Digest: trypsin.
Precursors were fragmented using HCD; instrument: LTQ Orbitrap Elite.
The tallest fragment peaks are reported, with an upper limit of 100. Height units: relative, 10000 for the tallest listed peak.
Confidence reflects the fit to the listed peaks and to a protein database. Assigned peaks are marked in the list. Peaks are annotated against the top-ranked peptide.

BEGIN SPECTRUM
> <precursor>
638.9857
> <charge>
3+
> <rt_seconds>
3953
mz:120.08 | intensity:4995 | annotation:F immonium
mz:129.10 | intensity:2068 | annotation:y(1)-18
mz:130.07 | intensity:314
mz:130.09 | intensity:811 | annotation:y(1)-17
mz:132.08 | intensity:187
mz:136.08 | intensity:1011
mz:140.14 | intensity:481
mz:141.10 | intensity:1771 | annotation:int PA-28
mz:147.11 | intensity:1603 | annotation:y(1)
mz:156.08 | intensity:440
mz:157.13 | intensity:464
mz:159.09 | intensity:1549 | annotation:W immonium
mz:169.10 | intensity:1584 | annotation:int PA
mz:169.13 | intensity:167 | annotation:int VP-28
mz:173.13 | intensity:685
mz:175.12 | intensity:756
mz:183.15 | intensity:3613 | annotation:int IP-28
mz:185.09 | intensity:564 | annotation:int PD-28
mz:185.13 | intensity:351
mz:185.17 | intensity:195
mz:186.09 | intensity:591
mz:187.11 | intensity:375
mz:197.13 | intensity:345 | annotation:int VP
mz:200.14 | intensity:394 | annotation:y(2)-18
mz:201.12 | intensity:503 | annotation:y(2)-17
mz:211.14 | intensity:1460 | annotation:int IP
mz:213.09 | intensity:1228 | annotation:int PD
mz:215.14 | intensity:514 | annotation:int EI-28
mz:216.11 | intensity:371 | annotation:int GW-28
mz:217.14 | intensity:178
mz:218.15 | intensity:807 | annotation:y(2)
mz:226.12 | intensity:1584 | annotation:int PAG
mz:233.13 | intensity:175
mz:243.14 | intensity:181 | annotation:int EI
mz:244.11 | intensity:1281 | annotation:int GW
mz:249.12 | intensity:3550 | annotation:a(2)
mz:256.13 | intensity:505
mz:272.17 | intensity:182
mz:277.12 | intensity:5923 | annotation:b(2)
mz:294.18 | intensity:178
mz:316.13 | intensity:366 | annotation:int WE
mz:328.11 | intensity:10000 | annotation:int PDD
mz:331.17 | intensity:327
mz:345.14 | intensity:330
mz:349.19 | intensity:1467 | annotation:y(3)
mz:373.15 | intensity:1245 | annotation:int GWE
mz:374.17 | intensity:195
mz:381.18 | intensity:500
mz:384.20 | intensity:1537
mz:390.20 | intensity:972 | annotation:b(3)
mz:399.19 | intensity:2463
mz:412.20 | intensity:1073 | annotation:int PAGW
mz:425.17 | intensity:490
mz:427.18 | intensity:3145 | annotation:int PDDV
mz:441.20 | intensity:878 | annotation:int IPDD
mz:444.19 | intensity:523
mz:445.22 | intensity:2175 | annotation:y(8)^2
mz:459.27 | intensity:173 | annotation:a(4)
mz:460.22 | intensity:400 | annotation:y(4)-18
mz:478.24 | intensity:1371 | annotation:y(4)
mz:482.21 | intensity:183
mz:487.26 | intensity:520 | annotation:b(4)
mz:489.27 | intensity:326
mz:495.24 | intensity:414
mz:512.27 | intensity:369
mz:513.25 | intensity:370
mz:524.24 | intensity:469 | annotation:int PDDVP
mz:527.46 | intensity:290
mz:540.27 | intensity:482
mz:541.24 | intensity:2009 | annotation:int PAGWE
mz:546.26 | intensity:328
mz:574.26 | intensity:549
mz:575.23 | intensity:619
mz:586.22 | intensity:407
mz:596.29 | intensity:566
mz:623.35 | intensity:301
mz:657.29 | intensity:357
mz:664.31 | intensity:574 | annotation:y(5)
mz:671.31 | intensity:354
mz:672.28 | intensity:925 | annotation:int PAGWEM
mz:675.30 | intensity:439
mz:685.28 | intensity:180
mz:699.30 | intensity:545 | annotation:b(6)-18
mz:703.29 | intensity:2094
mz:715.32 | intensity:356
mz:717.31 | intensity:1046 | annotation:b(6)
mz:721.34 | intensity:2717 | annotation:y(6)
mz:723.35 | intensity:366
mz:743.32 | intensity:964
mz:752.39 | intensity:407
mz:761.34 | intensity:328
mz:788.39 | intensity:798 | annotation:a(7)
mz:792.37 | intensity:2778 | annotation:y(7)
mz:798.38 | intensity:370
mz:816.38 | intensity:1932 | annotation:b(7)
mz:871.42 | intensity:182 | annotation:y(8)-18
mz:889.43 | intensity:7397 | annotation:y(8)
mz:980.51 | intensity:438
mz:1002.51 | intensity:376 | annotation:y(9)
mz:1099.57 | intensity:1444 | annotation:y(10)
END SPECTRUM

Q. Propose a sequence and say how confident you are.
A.
1) FEIPDDVPLPAGWEMAK | near certain, 99%

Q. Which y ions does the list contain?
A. y1, y2, y3, y4, y5, y6, y7, y8, y9 and y10.

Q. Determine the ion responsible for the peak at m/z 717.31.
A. The peak at m/z 717.31 comes from b(6), that is, the first 6 residues (FEIPDD), charge 1+.

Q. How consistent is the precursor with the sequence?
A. Theoretical m/z 638.9817; mass error +6.2 ppm.

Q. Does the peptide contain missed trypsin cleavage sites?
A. None present.